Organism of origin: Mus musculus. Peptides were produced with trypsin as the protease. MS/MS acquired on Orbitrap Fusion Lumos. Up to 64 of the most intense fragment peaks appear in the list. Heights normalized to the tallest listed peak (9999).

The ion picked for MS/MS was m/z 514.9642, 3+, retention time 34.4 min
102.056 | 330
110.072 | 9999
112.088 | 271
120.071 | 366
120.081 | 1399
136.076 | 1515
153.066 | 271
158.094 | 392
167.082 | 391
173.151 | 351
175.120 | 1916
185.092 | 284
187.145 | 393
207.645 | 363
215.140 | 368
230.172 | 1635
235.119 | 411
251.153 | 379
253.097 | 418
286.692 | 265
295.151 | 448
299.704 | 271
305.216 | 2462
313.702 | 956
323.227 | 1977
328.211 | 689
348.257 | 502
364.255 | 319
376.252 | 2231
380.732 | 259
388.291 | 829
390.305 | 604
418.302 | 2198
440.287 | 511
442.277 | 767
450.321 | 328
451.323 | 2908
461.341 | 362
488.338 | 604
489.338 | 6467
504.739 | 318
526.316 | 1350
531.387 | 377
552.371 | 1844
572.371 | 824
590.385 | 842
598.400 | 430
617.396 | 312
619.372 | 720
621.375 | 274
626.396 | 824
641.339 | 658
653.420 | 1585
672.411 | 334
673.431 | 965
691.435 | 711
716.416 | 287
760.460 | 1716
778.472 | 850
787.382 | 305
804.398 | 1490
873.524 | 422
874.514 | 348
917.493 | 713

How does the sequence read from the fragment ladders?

The precursor, m/z 514.9642 with charge state 3+, has neutral mass 1541.871 Da.

Here is the y series, read from the C-terminus and starting from water plus a proton (19.018):
y1 175.120: +156.102 = R
y ion 526.316: +351.196 = an unresolved gap
y ion 641.339: +115.023 = D
y ion 804.398: +163.059 = Y
y ion 917.493: +113.095 = L/I
Between the last y ion and the whole peptide (MH+): 625.39 = an unresolved gap

b series, read from the N-terminus, starting from a proton (1.007):
b1 418.302: +417.295 = L/I with the terminal +304.21
b2 489.338: +71.036 = A
b3 626.396: +137.058 = H

These steps get as far as [+304.2071]-LAHLYD[351.196 Da]R, leaving the gaps open. L is written for L/I.

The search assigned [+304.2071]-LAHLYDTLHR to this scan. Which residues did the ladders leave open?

The gap of 351.196 is TLH, calculated 351.191.
Its calculated mass is 1541.864 Da, and the precursor gives 1541.871.

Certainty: 0.99
Annotated peaks: 110.072 -> immonium H; 489.338 -> b(2)+; 305.216 -> intact tag; 418.302 -> b(1)+; 175.120 -> y(1)+; 136.076 -> immonium Y; 804.398 -> y(6)+; 526.316 -> y(4)+; 313.702 -> b(3)++; 626.396 -> b(3)+; 917.493 -> y(7)+; 641.339 -> y(5)+; 390.305 -> a(1)+; 295.151 -> y(2)-NH3+; 598.400 -> a(3)+; 187.145 -> int(TL-CO); 158.094 -> y(1)-NH3+; 251.153 -> int(HL); 215.140 -> int(TL); 461.341 -> a(2)+; 787.382 -> y(6)-NH3+; 112.088 -> immonium R-NH3